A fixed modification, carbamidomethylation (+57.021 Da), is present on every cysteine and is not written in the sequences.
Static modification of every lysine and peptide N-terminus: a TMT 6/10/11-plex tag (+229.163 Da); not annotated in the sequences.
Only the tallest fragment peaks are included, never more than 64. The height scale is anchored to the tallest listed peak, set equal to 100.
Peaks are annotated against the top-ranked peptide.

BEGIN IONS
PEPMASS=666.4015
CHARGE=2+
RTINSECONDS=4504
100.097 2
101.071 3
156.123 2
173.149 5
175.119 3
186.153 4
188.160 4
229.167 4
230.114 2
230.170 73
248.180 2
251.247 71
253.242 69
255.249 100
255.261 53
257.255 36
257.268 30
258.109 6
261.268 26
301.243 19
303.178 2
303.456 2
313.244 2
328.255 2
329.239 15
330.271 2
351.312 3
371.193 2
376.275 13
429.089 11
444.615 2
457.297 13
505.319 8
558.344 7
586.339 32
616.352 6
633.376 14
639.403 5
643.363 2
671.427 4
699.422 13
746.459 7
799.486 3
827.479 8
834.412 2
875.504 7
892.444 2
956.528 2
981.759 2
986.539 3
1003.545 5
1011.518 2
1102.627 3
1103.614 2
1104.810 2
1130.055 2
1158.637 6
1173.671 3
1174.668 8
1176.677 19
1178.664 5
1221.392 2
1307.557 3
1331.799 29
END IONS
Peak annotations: y1 +K 376.275, y2 +E 505.319, y3 +Q 633.376, y4 +I 746.459, y5 +E 875.504, b1 +V 329.239, b2 +Q 457.297, b3 +E 586.339, b4 +I 699.422, b5 +Q 827.479, b6 +E 956.528, y3-NH3 616.352, y6-NH3 986.539, a1 301.243, a3 558.344, a4 671.427, a5 799.486, prec 1331.799, QEI internal 371.193, imm Q 101.071, whole tag 230.170
Rank 1: VQEIQEK (toss-up) or VQELQEK (toss-up)
These differ only by I and L, which have the same mass.

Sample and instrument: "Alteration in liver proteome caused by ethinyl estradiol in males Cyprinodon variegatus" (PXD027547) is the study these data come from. Sample: Cyprinodon variegatus. The sample: run type: fraction series; material: liver; sex: male; TMT mix: 5 ethinyl estradiol 100 ng/L pools and 5 solvent control (DMSO) pools; time: 7 days exposure. Proteolysis: trypsin. The instrument used was LTQ Orbitrap Elite.